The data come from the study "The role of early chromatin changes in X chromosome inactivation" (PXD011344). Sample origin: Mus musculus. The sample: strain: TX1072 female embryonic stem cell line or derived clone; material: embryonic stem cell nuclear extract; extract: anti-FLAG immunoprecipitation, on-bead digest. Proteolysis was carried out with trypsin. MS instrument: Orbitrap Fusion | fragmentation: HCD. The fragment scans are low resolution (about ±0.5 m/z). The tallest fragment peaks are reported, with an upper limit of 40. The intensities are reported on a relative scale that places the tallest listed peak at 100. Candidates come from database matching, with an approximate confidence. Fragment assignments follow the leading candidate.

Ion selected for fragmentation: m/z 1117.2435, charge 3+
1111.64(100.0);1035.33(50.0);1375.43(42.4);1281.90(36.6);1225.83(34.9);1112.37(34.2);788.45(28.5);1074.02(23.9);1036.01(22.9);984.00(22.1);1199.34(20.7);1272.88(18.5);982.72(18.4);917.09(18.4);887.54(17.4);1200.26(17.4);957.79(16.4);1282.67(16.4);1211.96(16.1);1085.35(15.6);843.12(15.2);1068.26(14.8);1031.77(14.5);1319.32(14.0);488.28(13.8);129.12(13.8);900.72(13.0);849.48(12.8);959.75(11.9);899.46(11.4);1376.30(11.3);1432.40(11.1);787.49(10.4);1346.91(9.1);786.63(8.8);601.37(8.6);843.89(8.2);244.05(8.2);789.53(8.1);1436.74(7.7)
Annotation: {"488.28": "b_4", "601.37": "b_5", "787.49": "b_7", "788.45": "y_7", "789.53": "y_7 M+1", "887.54": "y_8", "900.72": "b_8 or b_15^2", "957.79": "b_16^2", "1035.33": "y_27^3", "1074.02": "y_28^3", "1111.64": "precursor-H2O^3", "1225.83": "y_21^2", "1272.88": "b_22-H2O^2", "1281.90": "b_22^2", "1346.91": "y_23^2", "1375.43": "y_24^2", "1436.74": "y_13"}
Ranked matches:
- MDKLLGELHNLRDQHLNNSSFVPSTSLQR: probable
Modifications: none | Precursor error: +2.7 ppm | Cleavages seen: 10 of 28 | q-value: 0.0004 | Protein match: Pericentriolar material 1 protein (Pcm1, Q9R0L6) | Species: Mus musculus | Measured neutral mass: 3348.709 Da | Order not fixed by the main ion series: K3-L4, H9-L16, N17-F21, P23-R29